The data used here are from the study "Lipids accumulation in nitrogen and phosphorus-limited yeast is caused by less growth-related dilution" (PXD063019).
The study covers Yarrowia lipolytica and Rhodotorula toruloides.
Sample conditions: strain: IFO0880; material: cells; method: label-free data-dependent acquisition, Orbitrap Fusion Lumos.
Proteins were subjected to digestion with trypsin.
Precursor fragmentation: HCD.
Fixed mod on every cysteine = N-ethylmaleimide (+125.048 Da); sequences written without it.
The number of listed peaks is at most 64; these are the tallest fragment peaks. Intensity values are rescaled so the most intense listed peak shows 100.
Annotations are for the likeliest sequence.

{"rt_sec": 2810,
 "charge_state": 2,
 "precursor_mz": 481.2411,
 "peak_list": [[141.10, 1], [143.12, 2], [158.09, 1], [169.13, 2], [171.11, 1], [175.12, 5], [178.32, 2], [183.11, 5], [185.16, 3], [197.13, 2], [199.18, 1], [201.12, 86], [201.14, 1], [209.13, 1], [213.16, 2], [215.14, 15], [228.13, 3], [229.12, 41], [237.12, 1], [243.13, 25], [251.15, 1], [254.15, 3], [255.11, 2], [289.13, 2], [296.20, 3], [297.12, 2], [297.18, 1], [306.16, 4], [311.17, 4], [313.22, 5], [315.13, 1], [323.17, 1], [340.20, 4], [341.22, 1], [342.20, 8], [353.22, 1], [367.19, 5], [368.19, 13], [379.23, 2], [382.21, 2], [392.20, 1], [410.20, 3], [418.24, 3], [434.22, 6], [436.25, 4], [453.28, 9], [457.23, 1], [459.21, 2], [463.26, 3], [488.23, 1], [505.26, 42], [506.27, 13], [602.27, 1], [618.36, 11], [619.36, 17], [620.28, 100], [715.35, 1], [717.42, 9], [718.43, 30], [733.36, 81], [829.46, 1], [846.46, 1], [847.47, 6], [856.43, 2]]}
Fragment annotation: y1 +R at 175.12; y2 +M at 306.16; y3 +Q at 434.22; y4 +A at 505.26; y5 +D at 620.28; y6 +I at 733.36; y6^2 at 367.19; b2 +DL at 229.12; b3 +I at 342.20; b4 +D at 457.23; y1-NH3 at 158.09; y2-NH3 at 289.13; y4-NH3 at 488.23; y5-H2O at 602.27; y6-H2O at 715.35; a2 at 201.12; int. DAQ at 315.13
Proposed peptides:
1. DLIDAQMR (0.99)
Formula: C39H68N12O14S
Calculated monoisotopic mass: 960.4699 Da
Precursor error: -2.3 ppm
Cleavages seen: 6 of 7
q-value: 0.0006
Observed mass: 960.468 Da